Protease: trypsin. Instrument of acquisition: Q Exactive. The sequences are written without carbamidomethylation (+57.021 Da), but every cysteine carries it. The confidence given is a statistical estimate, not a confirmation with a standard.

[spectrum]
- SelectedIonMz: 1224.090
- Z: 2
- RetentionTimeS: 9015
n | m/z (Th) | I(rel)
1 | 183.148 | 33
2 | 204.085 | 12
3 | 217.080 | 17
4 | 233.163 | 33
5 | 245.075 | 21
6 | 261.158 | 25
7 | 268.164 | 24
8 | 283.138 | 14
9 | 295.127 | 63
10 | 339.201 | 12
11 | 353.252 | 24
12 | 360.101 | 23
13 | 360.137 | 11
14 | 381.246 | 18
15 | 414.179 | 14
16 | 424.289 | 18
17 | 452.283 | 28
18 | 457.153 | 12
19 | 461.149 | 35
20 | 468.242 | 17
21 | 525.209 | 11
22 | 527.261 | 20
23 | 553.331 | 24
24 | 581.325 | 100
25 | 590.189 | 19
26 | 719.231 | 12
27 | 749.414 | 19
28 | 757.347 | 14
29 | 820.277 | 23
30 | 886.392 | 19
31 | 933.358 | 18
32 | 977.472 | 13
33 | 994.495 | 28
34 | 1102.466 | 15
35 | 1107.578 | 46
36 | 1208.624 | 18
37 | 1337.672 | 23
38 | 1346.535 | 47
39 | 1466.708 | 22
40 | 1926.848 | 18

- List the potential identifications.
  LGPIAEPANMLTEETDEDLLFE [probable]

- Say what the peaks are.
  y2 at 295.127; b3 at 268.164; b4 at 381.246; b5 at 452.283; b6 at 581.325; b8 at 749.414; b10 at 994.495; b11 at 1107.578; b12 at 1208.624; b13 at 1337.672; b14 at 1466.708; b18 at 1926.848; b10-NH3 at 977.472; a4 at 353.252; a5 at 424.289; a6 at 553.331; internal TD at 217.080; internal LF-CO at 233.163; internal DE at 245.075; internal LF at 261.158; internal PAN at 283.138; internal GPIA at 339.201; internal DED at 360.101; internal TEE at 360.137; internal PANM at 414.179; internal TDED at 461.149; internal PANML at 527.261

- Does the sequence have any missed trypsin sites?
  No missed sites.

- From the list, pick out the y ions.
  y2.

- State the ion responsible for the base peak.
  m/z 581.325 is labelled b6, which refers to the first 6 residues (LGPIAE), charge 1+.